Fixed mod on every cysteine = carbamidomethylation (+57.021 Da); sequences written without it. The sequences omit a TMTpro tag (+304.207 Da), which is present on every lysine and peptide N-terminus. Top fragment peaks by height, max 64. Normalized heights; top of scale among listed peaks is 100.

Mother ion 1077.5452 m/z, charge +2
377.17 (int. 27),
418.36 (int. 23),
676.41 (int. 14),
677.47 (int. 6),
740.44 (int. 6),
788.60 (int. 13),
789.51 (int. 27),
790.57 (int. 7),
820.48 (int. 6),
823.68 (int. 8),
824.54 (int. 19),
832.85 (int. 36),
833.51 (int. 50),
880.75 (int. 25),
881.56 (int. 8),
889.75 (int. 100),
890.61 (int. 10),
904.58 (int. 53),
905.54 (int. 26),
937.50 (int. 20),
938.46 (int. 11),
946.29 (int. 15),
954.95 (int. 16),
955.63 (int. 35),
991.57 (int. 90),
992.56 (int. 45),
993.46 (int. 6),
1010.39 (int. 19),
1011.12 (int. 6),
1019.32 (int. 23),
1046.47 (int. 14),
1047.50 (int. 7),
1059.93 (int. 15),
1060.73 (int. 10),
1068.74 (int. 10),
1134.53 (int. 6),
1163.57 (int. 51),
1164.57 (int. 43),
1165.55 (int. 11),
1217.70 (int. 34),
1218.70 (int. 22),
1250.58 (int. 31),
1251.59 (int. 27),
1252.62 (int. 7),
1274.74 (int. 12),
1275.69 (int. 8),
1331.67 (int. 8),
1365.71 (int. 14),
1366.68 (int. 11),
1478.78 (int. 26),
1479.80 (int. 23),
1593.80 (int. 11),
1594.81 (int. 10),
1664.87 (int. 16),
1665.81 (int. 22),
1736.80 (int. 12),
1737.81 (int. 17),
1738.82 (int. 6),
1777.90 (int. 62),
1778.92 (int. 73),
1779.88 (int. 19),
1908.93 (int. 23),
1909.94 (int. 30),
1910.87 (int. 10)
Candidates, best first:
1) ISGNLDSPEGGFDAIMQV [near certain]
Chemical formula: C87[13C]7H149N21[15N]2O32S; Calculated monoisotopic mass: 2153.0635 Da; Error: +5.7 ppm; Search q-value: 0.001; Protein match: Integrin beta-1 (ITGB1, P05556); Organism: Homo sapiens; Precursor neutral mass: 2153.076 Da; Residues whose order the peaks leave open: S2-L5, P8-E9, F12-D13, Q17-V18
Annotated peaks: 377.17 (y3+), 418.36 (b1+), 676.41 (y6+ or b4+), 789.51 (b5+), 790.57 (b5+ M+1), 904.58 (b6+), 905.54 (b6+ M+1), 937.50 (y9+), 938.46 (y9+ M+1), 991.57 (b7+), 992.56 (b7+ M+1), 1068.74 (prec-H2O++), 1163.57 (y11+), 1164.57 (y11+ M+1), 1217.70 (b9+), 1218.70 (b9+ M+1), 1250.58 (y12+), 1251.59 (y12+ M+1), 1274.74 (b10+), 1275.69 (b10+ M+1), 1331.67 (b11+), 1365.71 (y13+), 1366.68 (y13+ M+1), 1478.78 (b12+ or y14+), 1593.80 (b13+), 1594.81 (b13+ M+1), 1664.87 (b14+), 1736.80 (y17+), 1777.90 (b15+), 1778.92 (b15+ M+1), 1908.93 (b16+), 1909.94 (b16+ M+1)

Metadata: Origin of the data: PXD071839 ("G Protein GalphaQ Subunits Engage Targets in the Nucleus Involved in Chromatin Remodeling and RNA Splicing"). The sample was prepared from Homo sapiens. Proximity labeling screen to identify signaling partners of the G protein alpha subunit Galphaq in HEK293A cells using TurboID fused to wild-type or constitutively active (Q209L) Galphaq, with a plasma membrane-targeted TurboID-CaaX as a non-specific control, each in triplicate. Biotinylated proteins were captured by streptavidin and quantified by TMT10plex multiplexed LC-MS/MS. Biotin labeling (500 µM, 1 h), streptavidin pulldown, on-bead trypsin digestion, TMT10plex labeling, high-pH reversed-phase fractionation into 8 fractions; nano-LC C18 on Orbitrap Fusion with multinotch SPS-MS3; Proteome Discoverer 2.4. Experimental condition: strain: HEK293A; material: cells; extract: streptavidin pulldown of biotinylated proteins; multiplexed conditions: Galphaq(Q209L)-TurboID, Galphaq(wild type)-TurboID, TurboID-CaaX control. Proteolysis was carried out with trypsin. Instrument = Orbitrap Fusion; fragmentation = CID. Fragments were measured at unit resolution, so match them within 0.5 m/z.